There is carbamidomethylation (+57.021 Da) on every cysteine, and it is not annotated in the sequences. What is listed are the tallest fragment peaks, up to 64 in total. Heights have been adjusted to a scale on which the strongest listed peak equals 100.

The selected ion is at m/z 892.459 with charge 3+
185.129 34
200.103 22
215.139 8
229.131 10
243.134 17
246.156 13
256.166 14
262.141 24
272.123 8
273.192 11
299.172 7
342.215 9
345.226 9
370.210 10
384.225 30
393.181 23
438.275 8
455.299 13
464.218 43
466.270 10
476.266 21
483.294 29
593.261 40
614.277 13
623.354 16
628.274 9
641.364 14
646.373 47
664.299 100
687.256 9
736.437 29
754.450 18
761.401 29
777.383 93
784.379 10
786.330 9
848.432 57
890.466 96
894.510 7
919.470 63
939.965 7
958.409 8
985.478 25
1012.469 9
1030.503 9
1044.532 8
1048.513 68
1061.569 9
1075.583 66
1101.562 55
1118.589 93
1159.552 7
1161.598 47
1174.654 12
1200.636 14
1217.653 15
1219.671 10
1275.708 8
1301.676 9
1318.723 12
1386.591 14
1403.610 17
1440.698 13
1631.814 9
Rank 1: AIAQVGTISANSDETVGK(carb)LIAEAMDK (probable)
Molecular formula: C112H191N31O42S | Monoisotopic mass: 2674.3484 Da | Matched intensity: 58% | Bonds covered: 16 of 25 | Observed mass: 2674.355 Da | Residues the ladder does not order: A1-I2, G6-T7, S9-T15, D25-K26
Ion assignments: b2+ = 185.13, internal AQ = 200.10, internal TI = 215.14, internal GK(carb) = 229.13, b3+ = 256.17, y2+ = 262.14, internal AEA = 272.12, internal AQV = 299.17, internal GK(carb)L = 342.22, b4+ = 384.23, y3+ = 393.18, a5+ = 455.30, y4+ = 464.22, b5-NH3+ = 466.27, b5+ = 483.29, y5+ = 593.26, b7-H2O+ = 623.35, b7+ = 641.36, y6+ = 664.30, b8-H2O+ = 736.44, b8+ = 754.45, y7+ = 777.38, y8+ = 890.47, b10-H2O+ = 894.51, y9-NH3+ = 1044.53, y9+ = 1061.57, y10-NH3+ = 1101.56, y10+ = 1118.59, y11-NH3+ = 1200.64, y11+ = 1217.65, y12-NH3+ = 1301.68, b15-H2O+ = 1440.70

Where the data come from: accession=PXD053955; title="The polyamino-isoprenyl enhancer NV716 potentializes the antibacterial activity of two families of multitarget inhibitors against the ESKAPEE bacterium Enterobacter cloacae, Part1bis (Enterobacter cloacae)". Organism(s): Enterobacter cloacae. Digestion was done with trypsin. Note that the instrument was Q Exactive Plus. Fragments with a clear isotope pattern were recalculated as singly charged ions.